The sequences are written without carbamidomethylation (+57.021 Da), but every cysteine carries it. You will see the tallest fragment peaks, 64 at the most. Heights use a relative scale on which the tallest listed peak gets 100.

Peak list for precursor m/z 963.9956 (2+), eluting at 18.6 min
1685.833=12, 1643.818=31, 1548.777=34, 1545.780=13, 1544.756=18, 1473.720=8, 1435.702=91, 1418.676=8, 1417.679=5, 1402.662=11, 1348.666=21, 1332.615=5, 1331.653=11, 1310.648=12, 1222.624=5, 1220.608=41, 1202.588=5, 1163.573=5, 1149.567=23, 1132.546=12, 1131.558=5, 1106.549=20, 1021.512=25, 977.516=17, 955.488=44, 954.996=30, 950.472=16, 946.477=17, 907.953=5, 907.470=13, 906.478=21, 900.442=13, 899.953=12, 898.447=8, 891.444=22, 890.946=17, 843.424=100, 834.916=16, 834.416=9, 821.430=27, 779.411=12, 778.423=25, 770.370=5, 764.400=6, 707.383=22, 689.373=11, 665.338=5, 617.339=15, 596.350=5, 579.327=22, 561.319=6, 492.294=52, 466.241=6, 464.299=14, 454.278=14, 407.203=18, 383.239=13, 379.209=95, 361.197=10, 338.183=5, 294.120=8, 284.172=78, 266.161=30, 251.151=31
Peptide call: LQHLSQAQAEGFYAVHK (prob. 99%)
Modifications: none | Molecular formula: C87H131N25O25 | Monoisotopic mass: 1925.9748 Da | Error: +1.0 ppm | Bonds covered: 15 of 16 | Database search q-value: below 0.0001 | From protein: Nucleoside diphosphate kinase (ndk, P15266) | Residues: 39-55 | Precursor neutral mass: 1925.977 Da | Residues whose order the peaks leave open: L1-Q2
Ion assignments:
1685.833=12 (y15), 1643.818=31 (b15), 1548.777=34 (y14), 1545.780=13 (unknown), 1544.756=18 (b14), 1473.720=8 (b13), 1435.702=91 (y13), 1418.676=8 (y13-17), 1417.679=5 (y13-18), 1402.662=11 (unknown), 1348.666=21 (y12), 1332.615=5 (unknown), 1331.653=11 (y12-17), 1310.648=12 (b12), 1222.624=5 (unknown), 1220.608=41 (y11), 1202.588=5 (y11-18), 1163.573=5 (b11), 1149.567=23 (y10), 1132.546=12 (y10-17), 1131.558=5 (y10-18), 1106.549=20 (b10), 1021.512=25 (y9), 977.516=17 (b9), 955.488=44 (parent-17(2+)), 954.996=30 (parent-18(2+)), 950.472=16 (y8), 946.477=17 (unknown), 907.953=5 (unknown), 907.470=13 (unknown), 906.478=21 (b8), 900.442=13 (unknown), 899.953=12 (unknown), 898.447=8 (y16-18(2+)), 891.444=22 (b16(2+)+i), 890.946=17 (b16(2+)), 843.424=100 (y15(2+)), 834.916=16 (y15-17(2+)), 834.416=9 (y15-18(2+)), 821.430=27 (y7), 779.411=12 (unknown), 778.423=25 (b7), 770.370=5 (unknown), 764.400=6 (y6), 707.383=22 (b6), 689.373=11 (b6-18), 665.338=5 (unknown), 617.339=15 (y5), 596.350=5 (unknown), 579.327=22 (b5), 561.319=6 (b5-18), 492.294=52 (b4), 466.241=6 (internal-QHLS), 464.299=14 (a4), 454.278=14 (y4), 407.203=18 (unknown), 383.239=13 (y3), 379.209=95 (b3), 361.197=10 (b3-18), 338.183=5 (internal-HLS), 294.120=8 (unknown), 284.172=78 (y2), 266.161=30 (y2-18), 251.151=31 (internal-HL)

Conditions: Sample origin: Myxococcus xanthus. Conditions of this sample: material: cells; treatment: biotin 100 µM and cephalexin 35 µg/ml; time: 4 h; medium: 1% CTT liquid medium; extract: streptavidin enrichment of biotinylated proteins, on-bead tryptic digest. Cleavage enzyme: trypsin. The fragmentation method was HCD, and the measurements were made on Orbitrap Exploris 480.